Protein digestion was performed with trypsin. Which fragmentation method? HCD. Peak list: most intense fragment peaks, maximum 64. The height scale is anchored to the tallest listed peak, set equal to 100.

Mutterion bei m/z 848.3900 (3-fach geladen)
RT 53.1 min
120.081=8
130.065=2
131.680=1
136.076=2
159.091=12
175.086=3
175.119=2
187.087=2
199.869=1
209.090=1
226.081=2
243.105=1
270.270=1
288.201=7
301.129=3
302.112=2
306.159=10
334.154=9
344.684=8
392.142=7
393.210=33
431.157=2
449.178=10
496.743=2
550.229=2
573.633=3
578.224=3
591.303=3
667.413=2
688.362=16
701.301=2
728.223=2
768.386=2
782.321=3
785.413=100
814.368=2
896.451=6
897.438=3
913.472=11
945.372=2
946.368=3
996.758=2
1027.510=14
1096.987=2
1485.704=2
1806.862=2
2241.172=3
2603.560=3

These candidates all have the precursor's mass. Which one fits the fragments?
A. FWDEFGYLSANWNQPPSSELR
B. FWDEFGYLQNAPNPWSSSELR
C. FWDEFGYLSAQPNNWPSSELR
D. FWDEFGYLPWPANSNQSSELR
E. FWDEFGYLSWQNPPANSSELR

Candidate A.

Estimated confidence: confident, 99%
Peaks accounted for: y7 at 785.413, y7++ at 393.210, y6 at 688.362, y9 at 1027.510, Imm-W at 159.091, y8 at 913.472, b3 at 449.178, a2 at 306.159, b2 at 334.154, y6++ at 344.684, Imm-F at 120.081, y2 at 288.201, internal DEF at 392.142, y8-NH3 at 896.451, y5 at 591.303, b4 at 578.224, internal NW at 301.129, b6 at 782.321, b7 iso1 at 946.368, y13 at 1485.704, b7 at 945.372, Imm-Y at 136.076, a4 at 550.229, y7-NH3 at 768.386, y19-NH3++ at 1096.987, y1 at 175.119, internal WDE at 431.157, internal WD at 302.112